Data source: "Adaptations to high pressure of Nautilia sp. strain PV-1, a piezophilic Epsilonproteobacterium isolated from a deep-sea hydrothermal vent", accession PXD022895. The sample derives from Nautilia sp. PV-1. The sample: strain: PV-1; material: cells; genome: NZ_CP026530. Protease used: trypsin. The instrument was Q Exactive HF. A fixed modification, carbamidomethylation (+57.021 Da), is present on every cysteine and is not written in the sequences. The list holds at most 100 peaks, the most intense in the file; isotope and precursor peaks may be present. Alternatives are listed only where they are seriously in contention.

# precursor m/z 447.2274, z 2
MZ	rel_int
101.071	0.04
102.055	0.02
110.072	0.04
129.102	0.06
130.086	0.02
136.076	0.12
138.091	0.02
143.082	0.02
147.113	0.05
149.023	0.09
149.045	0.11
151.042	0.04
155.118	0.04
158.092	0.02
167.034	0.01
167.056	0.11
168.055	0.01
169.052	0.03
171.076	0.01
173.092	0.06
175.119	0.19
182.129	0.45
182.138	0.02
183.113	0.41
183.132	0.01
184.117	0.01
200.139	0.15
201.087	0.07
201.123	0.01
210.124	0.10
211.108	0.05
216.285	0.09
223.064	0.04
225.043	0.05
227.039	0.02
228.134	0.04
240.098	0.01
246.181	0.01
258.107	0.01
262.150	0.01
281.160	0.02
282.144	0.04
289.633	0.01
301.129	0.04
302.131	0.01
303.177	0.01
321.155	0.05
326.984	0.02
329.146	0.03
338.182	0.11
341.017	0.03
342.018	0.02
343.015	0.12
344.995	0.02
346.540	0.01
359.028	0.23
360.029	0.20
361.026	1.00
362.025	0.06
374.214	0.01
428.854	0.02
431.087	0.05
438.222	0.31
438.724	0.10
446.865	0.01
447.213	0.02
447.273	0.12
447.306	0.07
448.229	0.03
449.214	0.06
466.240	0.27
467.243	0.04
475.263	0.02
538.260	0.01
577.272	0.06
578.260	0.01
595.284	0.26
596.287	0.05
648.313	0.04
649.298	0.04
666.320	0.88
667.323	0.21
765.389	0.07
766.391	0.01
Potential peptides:
1. QVAEQYR (confidence 0.99)
Modifications: none; Elemental formula: C38H60N12O13; Calculated monoisotopic mass: 892.4403 Da; Precursor mass error: -0.0 ppm; Backbone bonds with an ion: 6 of 6; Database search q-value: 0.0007
Peak labels:
| m/z | ion |
|---|---|
| 175.12 | y1 |
| 338.18 | y2 |
| 466.24 | y3 |
| 595.28 | y4 |
| 666.32 | y5 |
| 765.39 | y6 |
| 228.13 | b2 |
| 158.09 | y1-NH3 |
| 321.16 | y2-NH3 |
| 448.23 | y3-H2O |
| 449.21 | y3-NH3 |
| 577.27 | y4-H2O |
| 578.26 | y4-NH3 |
| 289.63 | y4-NH3^2+ |
| 648.31 | y5-H2O |
| 649.30 | y5-NH3 |
| 210.12 | b2-H2O |
| 211.11 | b2-NH3 |
| 281.16 | b3-H2O |
| 282.14 | b3-NH3 |
| 538.26 | b5-H2O |
| 101.07 | a1 |
| 200.14 | a2 |
| 438.22 | prec-H2O^2+ |
| 173.09 | int AE-CO |
| 201.09 | int AE |
| 240.10 | int EQ-H2O |
| 258.11 | int EQ |
| 329.15 | int AEQ |
| 102.06 | E immonium |
| 136.08 | Y immonium |
| 438.72 | prec-H2O^2+ iso1 |
| 467.24 | y3 iso1 |
| 596.29 | y4 iso1 |
| 667.32 | y5 iso1 |
| 766.39 | y6 iso1 |